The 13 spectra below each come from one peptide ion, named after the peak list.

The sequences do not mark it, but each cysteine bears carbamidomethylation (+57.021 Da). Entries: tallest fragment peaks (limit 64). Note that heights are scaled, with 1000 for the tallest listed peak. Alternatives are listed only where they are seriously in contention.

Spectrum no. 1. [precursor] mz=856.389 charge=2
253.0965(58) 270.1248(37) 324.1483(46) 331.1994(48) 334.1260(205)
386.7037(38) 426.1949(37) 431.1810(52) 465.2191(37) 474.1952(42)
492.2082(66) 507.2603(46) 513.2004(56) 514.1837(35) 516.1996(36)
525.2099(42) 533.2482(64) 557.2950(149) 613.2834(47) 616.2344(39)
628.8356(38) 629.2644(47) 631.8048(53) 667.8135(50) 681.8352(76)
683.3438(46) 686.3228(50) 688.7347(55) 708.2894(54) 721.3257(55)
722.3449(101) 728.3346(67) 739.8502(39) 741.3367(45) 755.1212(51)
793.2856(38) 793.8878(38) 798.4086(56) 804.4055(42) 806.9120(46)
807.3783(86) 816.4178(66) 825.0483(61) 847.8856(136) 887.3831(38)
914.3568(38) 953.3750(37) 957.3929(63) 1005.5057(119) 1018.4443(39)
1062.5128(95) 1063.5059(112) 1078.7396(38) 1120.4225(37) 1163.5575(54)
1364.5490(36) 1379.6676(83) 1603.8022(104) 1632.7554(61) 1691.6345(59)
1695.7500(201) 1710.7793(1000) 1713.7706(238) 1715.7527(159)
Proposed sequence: WM[+15.9949]TNTGPTSYPEPSK
Estimated confidence: 98%
Ion assignments:
  334.1260 b2
  557.2950 y5
  847.8856 precursor-NH3 2+
  1005.5057 y9
  1062.5128 y10
  807.3783 y7
  1163.5575 y11
  331.1994 y3
  887.3831 b8-H2O
  270.1248 b2-CH4SO
  1364.5490 b12-NH3

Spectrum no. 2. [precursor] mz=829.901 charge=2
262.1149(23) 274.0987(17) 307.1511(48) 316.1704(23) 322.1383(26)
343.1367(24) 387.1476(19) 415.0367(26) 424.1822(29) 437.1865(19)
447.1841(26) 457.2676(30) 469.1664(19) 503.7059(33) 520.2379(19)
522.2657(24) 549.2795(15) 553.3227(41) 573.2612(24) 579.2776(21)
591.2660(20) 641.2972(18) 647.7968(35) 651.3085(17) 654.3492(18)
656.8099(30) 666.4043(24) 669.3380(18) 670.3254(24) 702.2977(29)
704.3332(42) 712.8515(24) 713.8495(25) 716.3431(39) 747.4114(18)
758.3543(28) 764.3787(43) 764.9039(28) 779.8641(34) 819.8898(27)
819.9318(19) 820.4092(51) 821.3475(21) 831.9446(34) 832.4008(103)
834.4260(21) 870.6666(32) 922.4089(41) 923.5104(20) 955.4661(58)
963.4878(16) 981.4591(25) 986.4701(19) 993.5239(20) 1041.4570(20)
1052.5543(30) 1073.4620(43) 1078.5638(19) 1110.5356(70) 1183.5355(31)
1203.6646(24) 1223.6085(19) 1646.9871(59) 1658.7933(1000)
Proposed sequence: AYSNIKDYIDEAEK
Estimated confidence: 90%
Ion assignments:
  1658.7933 precursor
  1110.5356 y9
  955.4661 b8
  704.3332 y6
  647.7968 b11-H2O 2+
  656.8099 b11 2+
  322.1383 b3
  573.2612 y5-H2O
  712.8515 y12 2+
  591.2660 y5
  1223.6085 y10
  669.3380 y11 2+

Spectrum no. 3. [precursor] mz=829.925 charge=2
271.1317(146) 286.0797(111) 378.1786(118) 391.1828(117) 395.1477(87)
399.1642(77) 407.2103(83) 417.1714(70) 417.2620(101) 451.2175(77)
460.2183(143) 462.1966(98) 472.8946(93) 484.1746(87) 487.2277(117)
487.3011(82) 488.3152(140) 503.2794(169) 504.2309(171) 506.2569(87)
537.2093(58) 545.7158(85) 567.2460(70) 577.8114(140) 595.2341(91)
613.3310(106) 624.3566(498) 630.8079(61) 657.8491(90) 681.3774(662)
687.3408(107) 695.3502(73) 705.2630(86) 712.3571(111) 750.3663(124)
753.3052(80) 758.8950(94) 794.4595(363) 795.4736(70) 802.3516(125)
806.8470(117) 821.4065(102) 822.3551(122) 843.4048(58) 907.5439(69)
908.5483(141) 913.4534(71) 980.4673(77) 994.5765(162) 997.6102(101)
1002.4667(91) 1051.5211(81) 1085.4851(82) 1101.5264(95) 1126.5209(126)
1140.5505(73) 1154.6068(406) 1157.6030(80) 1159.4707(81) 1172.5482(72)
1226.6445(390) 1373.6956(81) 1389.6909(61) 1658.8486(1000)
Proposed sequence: AAQYACSLLGHALQR
Estimated confidence: 99%
Ion assignments:
  1658.8486 precursor
  681.3774 y6
  624.3566 y5
  1154.6068 y10
  794.4595 y7
  994.5765 y9
  577.8114 y10 2+
  750.3663 y13-NH3 2+
  487.2277 b5-H2O
  613.3310 y11 2+
  821.4065 precursor-NH3 2+
  487.3011 y4
  1172.5482 b11
  417.1714 b4-NH3
  907.5439 y8

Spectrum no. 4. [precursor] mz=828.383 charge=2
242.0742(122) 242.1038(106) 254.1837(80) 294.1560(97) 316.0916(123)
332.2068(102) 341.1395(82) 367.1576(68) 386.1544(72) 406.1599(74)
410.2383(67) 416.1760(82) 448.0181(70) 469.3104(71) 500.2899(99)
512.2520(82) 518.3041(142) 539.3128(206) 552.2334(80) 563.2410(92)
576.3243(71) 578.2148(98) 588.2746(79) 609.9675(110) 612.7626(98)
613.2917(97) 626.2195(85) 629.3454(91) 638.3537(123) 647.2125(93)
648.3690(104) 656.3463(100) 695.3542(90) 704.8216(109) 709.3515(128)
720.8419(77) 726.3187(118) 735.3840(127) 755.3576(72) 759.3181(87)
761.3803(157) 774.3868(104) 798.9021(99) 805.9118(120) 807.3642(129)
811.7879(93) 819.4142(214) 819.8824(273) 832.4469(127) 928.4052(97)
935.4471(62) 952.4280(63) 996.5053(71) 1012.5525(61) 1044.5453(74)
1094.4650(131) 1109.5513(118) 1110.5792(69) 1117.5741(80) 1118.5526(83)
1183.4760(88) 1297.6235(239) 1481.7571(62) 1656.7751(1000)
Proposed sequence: ETQGMNYWQGWKK
Estimated confidence: 90%
Ion assignments:
  819.8824 precursor-NH3 2+
  1297.6235 y10
  518.3041 y4
  832.4469 y6
  1109.5513 y8
  704.8216 y11-NH3 2+
  629.3454 y5-NH3
  341.1395 b3-H2O
  416.1760 b4
  755.3576 y12-NH3 2+

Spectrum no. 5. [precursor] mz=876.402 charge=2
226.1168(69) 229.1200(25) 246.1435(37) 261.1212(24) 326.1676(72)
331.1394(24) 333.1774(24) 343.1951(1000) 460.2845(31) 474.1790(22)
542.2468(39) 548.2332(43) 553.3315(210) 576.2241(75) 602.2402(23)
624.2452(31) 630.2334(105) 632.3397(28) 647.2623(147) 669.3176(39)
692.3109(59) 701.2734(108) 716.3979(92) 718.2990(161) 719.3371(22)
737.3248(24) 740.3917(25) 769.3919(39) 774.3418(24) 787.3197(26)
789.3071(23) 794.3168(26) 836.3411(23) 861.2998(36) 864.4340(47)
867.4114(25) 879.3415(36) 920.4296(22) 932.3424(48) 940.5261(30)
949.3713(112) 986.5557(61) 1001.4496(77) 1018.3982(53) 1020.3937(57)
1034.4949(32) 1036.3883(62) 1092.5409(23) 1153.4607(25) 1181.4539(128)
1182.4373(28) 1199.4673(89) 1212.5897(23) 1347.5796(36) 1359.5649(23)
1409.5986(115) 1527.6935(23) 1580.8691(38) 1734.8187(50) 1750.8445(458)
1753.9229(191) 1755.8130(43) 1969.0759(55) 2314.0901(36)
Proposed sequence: NMCGLAACASYPIPQV
Estimated confidence: 99%
Ion assignments:
  343.1951 y3
  553.3315 y5
  718.2990 b7
  647.2623 b6
  1181.4539 b11-H2O
  1409.5986 b13
  949.3713 b9
  701.2734 b7-NH3
  630.2334 b6-NH3
  716.3979 y6
  1199.4673 b11
  576.2241 b5
  326.1676 y3-NH3
  226.1168 int PQ
  1036.3883 b10
  1018.3982 b10-H2O
  932.3424 b9-NH3
  548.2332 a5
  246.1435 y2
  861.2998 b8-NH3
  1034.4949 y9
  1182.4373 b11-NH3
  229.1200 y2-NH3
  261.1212 int YP

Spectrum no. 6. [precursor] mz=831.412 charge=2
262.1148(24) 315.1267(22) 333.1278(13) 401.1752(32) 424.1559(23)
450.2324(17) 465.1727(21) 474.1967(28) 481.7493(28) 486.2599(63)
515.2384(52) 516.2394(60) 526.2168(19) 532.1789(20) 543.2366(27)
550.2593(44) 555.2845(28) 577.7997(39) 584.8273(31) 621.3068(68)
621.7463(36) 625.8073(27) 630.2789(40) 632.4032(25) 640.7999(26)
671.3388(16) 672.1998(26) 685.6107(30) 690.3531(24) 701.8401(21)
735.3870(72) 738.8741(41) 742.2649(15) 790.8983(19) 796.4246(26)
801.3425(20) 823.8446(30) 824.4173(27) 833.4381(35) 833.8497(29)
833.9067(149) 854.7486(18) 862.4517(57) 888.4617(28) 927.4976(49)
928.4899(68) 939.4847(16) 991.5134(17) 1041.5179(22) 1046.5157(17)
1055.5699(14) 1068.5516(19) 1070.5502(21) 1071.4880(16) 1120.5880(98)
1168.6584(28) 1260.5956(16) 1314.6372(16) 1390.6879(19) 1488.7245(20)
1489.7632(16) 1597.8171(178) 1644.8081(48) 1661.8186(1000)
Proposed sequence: GQEDLKEQLAM[+15.9949]VER
Estimated confidence: 90%
Ion assignments:
  1661.8186 precursor
  621.3068 y5
  862.4517 y7
  550.2593 y4
  738.8741 y12 2+
  543.2366 b5
  1041.5179 b9
  315.1267 b3
  526.2168 b5-NH3
  671.3388 b6

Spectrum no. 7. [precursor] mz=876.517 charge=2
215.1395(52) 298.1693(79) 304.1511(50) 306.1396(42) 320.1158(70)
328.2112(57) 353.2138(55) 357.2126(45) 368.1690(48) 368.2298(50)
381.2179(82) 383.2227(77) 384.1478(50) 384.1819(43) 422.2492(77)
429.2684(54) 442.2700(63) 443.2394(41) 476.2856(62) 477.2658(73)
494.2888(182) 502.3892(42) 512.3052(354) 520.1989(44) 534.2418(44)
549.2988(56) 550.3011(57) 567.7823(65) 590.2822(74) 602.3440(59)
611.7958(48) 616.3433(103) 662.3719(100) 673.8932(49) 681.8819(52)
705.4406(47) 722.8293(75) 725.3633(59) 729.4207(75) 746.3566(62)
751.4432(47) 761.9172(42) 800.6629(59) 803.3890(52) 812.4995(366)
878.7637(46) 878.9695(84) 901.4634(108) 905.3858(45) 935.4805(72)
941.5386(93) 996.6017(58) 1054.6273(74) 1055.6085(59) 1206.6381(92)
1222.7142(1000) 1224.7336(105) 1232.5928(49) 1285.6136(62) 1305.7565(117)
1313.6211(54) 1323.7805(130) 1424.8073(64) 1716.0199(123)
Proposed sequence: TLLTTPALEPLQVSLR
Estimated confidence: 90%
Ion assignments:
  1222.7142 y11
  812.4995 y7
  512.3052 b5-H2O
  1323.7805 y12
  1305.7565 y12-H2O
  941.5386 y8
  1054.6273 y9
  1424.8073 y13
  429.2684 b4
  215.1395 b2

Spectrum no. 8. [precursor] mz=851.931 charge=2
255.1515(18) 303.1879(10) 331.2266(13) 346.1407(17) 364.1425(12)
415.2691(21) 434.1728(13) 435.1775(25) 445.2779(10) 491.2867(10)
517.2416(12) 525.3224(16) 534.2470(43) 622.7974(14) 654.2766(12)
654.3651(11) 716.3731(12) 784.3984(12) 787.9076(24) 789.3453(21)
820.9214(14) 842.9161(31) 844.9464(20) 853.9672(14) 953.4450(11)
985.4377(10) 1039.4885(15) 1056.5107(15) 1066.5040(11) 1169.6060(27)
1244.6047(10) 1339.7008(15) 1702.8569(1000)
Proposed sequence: EAYAVLSWEEPRPR
Estimated confidence: 90%
Ion assignments:
  534.2470 b5
  842.9161 precursor-H2O 2+
  1169.6060 y9
  435.1775 b4
  346.1407 b3-H2O
  525.3224 y4
  1056.5107 y8
  1039.4885 y8-NH3
  1339.7008 y11
  364.1425 b3
  654.3651 y5

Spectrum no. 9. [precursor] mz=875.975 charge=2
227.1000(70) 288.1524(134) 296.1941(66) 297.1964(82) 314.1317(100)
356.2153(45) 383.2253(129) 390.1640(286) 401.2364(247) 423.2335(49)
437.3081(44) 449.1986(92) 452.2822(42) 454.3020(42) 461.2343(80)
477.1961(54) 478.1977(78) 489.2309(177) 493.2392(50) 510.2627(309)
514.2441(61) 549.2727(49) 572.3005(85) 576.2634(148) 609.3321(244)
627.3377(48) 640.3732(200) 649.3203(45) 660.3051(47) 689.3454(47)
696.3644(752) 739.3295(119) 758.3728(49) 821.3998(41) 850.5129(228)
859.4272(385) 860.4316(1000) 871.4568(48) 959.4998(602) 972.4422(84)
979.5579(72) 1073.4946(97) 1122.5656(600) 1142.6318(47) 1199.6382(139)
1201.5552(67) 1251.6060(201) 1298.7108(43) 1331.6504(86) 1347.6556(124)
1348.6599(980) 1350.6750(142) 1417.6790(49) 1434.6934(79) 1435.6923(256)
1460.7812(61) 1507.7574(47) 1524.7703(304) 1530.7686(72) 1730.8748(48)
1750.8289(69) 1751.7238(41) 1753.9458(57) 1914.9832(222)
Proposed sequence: LLPLLQTSFSSVNM[+15.9949]GK
Estimated confidence: 90%
Ion assignments:
  1524.7703 y14
  1073.4946 y10
  972.4422 y9
  1530.7686 b14-NH3
  1201.5552 y11
  1460.7812 y14-CH4SO
  1507.7574 y14-NH3
  437.3081 b4

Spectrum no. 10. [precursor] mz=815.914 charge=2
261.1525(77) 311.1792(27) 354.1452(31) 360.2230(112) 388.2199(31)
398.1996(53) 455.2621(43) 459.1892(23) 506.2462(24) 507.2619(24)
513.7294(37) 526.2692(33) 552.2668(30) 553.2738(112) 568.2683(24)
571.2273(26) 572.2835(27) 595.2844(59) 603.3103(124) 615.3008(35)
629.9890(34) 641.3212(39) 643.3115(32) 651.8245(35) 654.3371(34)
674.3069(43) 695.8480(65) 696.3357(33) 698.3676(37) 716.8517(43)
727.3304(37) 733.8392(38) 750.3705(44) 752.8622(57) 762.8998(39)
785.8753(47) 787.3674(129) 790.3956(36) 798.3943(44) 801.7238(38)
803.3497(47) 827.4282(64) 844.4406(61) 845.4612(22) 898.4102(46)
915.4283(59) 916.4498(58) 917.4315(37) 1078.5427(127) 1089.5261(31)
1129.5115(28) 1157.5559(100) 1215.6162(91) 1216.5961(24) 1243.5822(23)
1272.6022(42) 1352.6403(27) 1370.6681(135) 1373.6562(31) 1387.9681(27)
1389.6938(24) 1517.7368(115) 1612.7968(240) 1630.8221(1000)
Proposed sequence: IQSSHSFQLENVNK
Estimated confidence: 99%
Ion assignments:
  1630.8221 precursor
  1370.6681 b12
  787.3674 b7
  1078.5427 y9
  603.3103 y5
  1517.7368 y13
  553.2738 b5
  360.2230 y3
  1157.5559 b10
  1215.6162 y10
  261.1525 y2
  827.4282 y7-NH3
  844.4406 y7
  915.4283 b8
  398.1996 b4-H2O
  898.4102 b8-NH3
  750.3705 y13-H2O 2+
  651.8245 y11 2+
  643.3115 y11-NH3 2+
  1352.6403 b12-H2O
  1389.6938 y12
  506.2462 b9-NH3 2+

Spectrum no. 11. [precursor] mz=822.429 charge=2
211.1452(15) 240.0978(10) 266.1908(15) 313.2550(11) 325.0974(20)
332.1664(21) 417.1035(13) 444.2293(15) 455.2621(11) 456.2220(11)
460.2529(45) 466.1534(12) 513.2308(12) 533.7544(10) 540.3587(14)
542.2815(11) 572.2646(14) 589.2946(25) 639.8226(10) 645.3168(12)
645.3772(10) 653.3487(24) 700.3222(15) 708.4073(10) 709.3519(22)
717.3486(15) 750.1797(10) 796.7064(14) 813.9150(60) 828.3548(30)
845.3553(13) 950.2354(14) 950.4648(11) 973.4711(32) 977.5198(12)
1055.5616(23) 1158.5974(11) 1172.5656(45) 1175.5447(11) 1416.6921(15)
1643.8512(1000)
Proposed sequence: KVLMAQQQQEQNAK
Estimated confidence: 90%
Ion assignments:
  1643.8512 precursor
  813.9150 precursor-NH3 2+
  460.2529 y4
  1172.5656 y10
  973.4711 y8
  589.2946 y5
  1055.5616 b9
  700.3222 y6-NH3
  717.3486 y6
  211.1452 b2-NH3
  1416.6921 y12
  572.2646 y5-NH3

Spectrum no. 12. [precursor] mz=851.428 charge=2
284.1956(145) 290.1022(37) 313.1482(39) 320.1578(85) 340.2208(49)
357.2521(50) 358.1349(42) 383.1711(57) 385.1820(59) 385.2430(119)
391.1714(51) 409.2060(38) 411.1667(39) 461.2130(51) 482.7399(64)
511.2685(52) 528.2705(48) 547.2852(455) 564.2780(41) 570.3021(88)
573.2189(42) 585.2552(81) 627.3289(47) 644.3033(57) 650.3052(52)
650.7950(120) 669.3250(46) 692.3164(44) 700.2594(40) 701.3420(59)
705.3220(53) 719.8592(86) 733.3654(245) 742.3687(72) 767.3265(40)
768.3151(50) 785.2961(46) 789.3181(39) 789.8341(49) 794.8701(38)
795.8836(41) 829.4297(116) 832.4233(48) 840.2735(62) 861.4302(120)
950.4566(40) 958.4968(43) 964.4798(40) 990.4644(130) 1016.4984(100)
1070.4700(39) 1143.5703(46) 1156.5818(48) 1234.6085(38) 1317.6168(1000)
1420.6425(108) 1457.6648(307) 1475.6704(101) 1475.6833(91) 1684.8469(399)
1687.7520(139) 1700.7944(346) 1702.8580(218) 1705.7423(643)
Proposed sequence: LLGTPTEEQWPAMTK
Estimated confidence: 99%
Ion assignments:
  1317.6168 y11
  547.2852 y5
  1457.6648 y13-H2O
  733.3654 y6
  284.1956 b3
  990.4644 y8
  861.4302 y7
  650.7950 y11-NH3 2+
  385.2430 b4
  1475.6833 y13
  650.3052 y11-H2O 2+
  1234.6085 b11-H2O

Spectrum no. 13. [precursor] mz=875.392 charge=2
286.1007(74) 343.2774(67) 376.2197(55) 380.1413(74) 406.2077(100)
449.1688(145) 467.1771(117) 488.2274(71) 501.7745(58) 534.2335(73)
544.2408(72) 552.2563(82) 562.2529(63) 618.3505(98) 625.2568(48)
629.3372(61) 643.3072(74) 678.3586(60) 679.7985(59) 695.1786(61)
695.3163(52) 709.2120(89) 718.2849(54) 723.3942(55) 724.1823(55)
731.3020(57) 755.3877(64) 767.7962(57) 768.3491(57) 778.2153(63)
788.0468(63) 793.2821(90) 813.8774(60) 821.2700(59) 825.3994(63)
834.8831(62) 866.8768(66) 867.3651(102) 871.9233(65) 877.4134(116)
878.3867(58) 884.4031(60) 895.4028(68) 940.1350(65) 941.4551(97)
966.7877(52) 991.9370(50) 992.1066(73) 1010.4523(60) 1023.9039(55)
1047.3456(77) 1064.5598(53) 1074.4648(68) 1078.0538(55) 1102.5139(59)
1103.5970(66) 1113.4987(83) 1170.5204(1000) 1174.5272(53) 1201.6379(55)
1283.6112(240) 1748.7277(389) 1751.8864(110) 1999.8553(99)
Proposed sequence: SESYIGGDCYIVSGSR
Estimated confidence: 90%
Ion assignments:
  1170.5204 y11
  1283.6112 y12
  449.1688 b4-H2O
  467.1771 b4
  406.2077 y4
  618.3505 y6
  941.4551 y8
  1113.4987 y10
  286.1007 b3-H2O
  866.8768 precursor-NH3 2+
  562.2529 b5-H2O

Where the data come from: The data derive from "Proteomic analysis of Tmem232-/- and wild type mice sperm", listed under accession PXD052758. The sample under study is from Mus musculus. enzyme=trypsin. Instrument = timsTOF Pro. Multiply charged fragments may be listed at their singly charged m/z, since the data were charge-deconvoluted.